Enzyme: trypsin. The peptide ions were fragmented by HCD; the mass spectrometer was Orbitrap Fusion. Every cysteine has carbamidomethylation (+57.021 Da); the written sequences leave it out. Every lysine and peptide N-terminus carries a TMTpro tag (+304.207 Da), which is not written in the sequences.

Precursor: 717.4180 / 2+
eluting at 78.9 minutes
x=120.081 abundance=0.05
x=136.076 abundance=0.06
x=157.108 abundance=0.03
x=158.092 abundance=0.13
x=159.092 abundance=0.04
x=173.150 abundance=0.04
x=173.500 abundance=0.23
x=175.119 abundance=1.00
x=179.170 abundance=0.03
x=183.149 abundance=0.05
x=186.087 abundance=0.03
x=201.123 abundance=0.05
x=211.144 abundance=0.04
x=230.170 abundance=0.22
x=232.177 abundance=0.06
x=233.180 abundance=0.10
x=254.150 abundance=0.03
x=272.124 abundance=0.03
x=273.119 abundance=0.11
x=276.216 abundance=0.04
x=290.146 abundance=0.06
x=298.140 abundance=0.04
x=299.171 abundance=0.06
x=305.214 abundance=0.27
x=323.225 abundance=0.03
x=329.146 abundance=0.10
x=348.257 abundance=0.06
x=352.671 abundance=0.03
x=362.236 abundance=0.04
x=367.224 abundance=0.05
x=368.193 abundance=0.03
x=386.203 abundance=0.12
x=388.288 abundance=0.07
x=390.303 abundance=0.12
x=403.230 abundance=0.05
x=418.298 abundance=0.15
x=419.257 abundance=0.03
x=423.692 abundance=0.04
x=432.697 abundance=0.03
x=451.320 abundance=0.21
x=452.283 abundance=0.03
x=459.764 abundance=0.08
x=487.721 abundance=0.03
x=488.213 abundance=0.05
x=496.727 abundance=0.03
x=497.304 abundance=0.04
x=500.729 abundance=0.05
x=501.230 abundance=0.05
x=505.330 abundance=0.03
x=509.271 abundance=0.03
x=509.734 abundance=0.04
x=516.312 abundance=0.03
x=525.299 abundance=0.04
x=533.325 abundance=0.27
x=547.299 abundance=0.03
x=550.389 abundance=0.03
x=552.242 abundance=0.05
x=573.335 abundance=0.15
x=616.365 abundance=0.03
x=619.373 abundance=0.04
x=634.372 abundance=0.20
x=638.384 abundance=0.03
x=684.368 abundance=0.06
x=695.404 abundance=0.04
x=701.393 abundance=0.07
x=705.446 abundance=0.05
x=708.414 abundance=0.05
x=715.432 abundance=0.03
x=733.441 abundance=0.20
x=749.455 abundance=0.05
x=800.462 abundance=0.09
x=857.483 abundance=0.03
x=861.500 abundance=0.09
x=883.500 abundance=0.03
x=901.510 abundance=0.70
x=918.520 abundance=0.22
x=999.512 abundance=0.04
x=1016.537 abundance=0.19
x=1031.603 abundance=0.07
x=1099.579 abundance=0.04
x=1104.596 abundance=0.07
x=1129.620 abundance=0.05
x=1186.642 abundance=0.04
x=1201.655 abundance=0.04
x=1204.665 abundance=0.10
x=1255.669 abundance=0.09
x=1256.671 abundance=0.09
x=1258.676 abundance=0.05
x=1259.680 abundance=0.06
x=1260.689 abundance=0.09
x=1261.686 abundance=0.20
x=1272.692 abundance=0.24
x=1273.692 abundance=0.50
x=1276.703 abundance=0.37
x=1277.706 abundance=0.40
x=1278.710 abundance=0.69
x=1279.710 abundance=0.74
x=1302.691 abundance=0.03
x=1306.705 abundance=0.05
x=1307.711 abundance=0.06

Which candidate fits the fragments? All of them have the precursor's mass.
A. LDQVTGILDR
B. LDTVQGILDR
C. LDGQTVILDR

Candidate B: LDTVQGILDR. b and y ions matched to peaks: 12 for A, 16 for B and 10 for C.

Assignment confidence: confident, 99%
Fragment assignments: 175.119 y1; 901.510 y8; 305.214 cleaved tag; 533.325 b2; 918.520 b6; 733.441 b4; 634.372 b3; 1016.537 y9; 573.335 y5; 418.298 b1; 158.092 y1-NH3; 390.303 a1; 386.203 y3-NH3; 273.119 y2-NH3; 861.500 b5; 800.462 y7; 1031.603 b7; 701.393 y6; 684.368 y6-NH3; 299.171 internal-QGI; 290.146 y2; 403.230 y3; 705.446 a4; 708.414 prec-H2O++; 999.512 y9-NH3; 883.500 y8-H2O; 715.432 b4-H2O; 516.312 y4; 157.108 y1-H2O; 616.365 b3-H2O; 505.330 a2